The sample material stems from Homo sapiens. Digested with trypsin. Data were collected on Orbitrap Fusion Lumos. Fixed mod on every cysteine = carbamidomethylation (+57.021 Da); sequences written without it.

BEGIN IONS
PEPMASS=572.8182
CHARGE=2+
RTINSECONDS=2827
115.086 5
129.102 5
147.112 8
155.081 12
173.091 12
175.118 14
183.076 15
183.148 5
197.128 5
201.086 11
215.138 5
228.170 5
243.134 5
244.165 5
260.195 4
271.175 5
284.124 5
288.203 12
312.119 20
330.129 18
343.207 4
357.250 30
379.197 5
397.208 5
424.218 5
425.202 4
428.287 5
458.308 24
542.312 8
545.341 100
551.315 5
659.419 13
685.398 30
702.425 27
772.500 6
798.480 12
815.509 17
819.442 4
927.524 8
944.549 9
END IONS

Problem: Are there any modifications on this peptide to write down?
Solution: No, nothing to report.

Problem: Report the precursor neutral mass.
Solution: Take the m/z, subtract 1.00728, multiply what remains by 2, and you get 1143.622 Da.

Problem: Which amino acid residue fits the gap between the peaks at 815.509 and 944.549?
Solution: Observed difference: 129.040. Matching residue: glutamate (E). Residue mass: 129.043.

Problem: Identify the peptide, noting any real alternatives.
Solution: EAERASIQIK
How sure: strong

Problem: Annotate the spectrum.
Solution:
b3-H2O 312.119
b3 330.129
y7 815.509
b2-H2O 183.076
a2 173.091
y7-NH3 798.480
b2 201.086
y8 944.549
y8-NH3 927.524
y1 147.112
y1-H2O 129.102
b7++ 379.197
y2 260.195

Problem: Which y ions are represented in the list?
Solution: y1, y2, y7 and y8.

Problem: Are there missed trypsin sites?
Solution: Yes; the enzyme missed 1, after R4.